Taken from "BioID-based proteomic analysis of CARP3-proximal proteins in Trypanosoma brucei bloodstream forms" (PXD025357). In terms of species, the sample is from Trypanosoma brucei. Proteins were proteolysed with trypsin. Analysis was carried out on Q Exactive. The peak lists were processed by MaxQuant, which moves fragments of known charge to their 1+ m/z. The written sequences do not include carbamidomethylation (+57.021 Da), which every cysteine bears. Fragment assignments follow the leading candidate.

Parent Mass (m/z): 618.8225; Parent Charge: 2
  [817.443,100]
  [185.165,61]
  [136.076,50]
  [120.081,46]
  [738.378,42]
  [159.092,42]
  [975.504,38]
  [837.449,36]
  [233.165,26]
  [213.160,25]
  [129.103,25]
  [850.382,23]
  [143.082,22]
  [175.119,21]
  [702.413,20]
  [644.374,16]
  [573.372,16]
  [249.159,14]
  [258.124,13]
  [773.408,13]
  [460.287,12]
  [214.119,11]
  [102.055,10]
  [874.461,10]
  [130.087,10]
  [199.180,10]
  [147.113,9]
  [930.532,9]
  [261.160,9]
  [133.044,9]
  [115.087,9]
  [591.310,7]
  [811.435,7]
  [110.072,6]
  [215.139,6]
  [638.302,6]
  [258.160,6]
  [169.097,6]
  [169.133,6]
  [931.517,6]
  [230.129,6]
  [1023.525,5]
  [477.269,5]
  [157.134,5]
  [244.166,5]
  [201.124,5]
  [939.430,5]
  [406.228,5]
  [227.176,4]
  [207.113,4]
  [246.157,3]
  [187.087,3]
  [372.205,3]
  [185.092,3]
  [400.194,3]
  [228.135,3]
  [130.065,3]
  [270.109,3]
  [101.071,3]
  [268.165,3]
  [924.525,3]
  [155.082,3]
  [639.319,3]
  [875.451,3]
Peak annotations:
- a2, 115.087
- imm. F, 120.081
- y1-H2O, 129.103
- y1-NH3, 130.087
- b2, 143.082
- y1, 147.113
- imm. W, 159.092
- b3, 214.119
- a4, 372.205
- b4, 400.194
- y4, 406.228
- y5, 477.269
- y6, 591.310
- y7, 738.378
- y8, 837.449
- y9, 1023.525
Match: AAAWVFNATASK
How sure: confident, 99%
Modifications: none | Calculated monoisotopic mass: 1235.6299 Da | Error: +0.5 ppm | Backbone bonds with an ion: 8 of 11 | From protein: NLE domain-containing protein (Tb04.30O21.70, Q583H9) | Position in protein: 197-208 | Species: Trypanosoma brucei | Measured neutral mass: 1235.630 Da | Residues the ladder does not order: T9-S11